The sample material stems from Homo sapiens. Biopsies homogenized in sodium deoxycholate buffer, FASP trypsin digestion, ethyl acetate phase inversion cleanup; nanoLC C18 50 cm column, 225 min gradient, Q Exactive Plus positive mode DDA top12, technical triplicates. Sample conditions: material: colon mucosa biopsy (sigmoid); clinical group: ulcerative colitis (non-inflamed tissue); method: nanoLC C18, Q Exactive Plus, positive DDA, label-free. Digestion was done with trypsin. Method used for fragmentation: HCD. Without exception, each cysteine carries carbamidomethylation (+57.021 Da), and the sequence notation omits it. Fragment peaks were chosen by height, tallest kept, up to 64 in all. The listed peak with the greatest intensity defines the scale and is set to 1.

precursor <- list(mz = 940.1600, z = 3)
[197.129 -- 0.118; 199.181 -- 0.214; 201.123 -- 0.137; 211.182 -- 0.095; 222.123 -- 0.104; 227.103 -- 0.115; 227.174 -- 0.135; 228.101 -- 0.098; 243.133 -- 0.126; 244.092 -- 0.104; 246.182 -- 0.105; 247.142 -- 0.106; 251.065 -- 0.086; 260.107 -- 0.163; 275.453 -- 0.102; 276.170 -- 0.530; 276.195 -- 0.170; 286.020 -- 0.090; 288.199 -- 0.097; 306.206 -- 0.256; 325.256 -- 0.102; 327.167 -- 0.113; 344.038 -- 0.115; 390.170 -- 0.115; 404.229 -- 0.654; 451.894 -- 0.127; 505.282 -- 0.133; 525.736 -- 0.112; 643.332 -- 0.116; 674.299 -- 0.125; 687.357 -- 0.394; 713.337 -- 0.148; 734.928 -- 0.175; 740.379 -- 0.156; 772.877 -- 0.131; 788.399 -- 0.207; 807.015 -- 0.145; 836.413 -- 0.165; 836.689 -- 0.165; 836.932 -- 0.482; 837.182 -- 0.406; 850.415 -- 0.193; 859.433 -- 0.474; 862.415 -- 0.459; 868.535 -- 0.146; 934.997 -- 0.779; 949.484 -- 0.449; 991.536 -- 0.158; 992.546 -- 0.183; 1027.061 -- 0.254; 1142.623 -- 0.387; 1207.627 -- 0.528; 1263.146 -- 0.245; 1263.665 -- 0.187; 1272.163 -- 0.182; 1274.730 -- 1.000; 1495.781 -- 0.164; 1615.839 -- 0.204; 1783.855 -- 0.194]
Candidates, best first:
* FKQMTEAIGPSTIRDLAVAGPEMQVK via the M+1 peak (0.90)
Calculated mass: 2816.4565 Da
Matched intensity: 37%
Bonds covered: 10 of 25
Protein's organism: Homo sapiens
Residues the ladder does not order: F1-K2, M4-E6, G9-D15, L16-V18, G20-E22, M23-Q24, V25-K26
Identified fragments:
y(2)	246.182
b(2)	276.170
b(3)	404.229
y(4)	505.282
y(7)	788.399
y(8)	859.433
y(18)^2	934.997
b(8)	949.484
y(19)^2	991.536
y(20)^2	1027.061
y(11)	1142.623
y(23)^2	1207.627
y(24)-NH3^2	1263.146